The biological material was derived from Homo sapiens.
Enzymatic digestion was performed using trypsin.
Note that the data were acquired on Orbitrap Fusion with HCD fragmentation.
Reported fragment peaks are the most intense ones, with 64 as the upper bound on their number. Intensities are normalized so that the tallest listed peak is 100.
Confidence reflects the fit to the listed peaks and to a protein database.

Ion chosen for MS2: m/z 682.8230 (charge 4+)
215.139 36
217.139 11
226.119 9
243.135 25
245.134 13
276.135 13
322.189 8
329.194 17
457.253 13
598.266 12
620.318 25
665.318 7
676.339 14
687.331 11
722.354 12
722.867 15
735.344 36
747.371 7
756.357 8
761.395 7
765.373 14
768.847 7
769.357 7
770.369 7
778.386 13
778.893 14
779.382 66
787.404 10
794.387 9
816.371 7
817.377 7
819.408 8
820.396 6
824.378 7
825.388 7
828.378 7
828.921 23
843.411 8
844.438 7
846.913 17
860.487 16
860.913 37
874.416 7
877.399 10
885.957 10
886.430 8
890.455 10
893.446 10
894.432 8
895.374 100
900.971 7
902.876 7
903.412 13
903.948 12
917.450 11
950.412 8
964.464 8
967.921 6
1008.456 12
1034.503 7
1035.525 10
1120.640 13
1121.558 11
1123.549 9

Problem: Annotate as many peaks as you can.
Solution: b3 = 322.189, y3 = 329.194, y4 = 457.253, b5 = 598.266, y5 = 620.318, b18³⁺ = 665.318, b14²⁺ = 722.354, y6 = 735.344, b15-H2O²⁺ = 770.369, b15²⁺ = 779.382, b7 = 794.387, b16²⁺ = 860.913, b8 = 893.446, y7 = 895.374, b17²⁺ = 917.450, y8 = 1008.456, b10 = 1035.525

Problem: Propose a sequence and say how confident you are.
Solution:
1. LAHM[Oxidation]EPVVAAHVGDNYLC[Carbamidomethyl]DYQGPR (confidence 0.99)

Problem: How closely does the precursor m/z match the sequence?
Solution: Error in ppm: +3.5 (calculated m/z 682.8206).

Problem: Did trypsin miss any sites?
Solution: Zero missed sites.

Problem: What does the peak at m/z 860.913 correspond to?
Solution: Ion: b16²⁺. m/z: 860.913. Corresponds to the first 16 residues (LAHMEPVVAAHVGDNY), charge 2+.

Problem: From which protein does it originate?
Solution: Haloacid dehalogenase-like hydrolase domain-containing protein 3 (HDHD3, Q9BSH5), residues 179 to 202.